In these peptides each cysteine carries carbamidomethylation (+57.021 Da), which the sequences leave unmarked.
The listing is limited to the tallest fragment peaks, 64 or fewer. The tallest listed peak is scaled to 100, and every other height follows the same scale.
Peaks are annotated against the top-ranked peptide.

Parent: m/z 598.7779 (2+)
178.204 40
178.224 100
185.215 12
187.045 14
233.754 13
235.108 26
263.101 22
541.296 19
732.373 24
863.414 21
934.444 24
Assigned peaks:
mz,ion
732.373,y5
863.414,y6
934.444,y7
263.101,b2
235.108,a2
Call: DFAMSK[GG]NNR
Confidence: 0.90
Mods: a diglycine remnant of ubiquitin on K6
Molecular formula: C48H77N17O17S
Calculated monoisotopic mass: 1195.5404 Da
Intensity explained: 37%
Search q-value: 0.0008

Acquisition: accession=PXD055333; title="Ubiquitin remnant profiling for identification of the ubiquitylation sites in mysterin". Sample from Homo sapiens. Experimental condition: strain: HEK293T; material: cells; genotype: mysterin RING finger mutant (H4014N) overexpression; extract: K-ε-GG ubiquitin remnant peptide enrichment. Digest: trypsin. MS2 spectra: HCD, acquired on Orbitrap Fusion Lumos.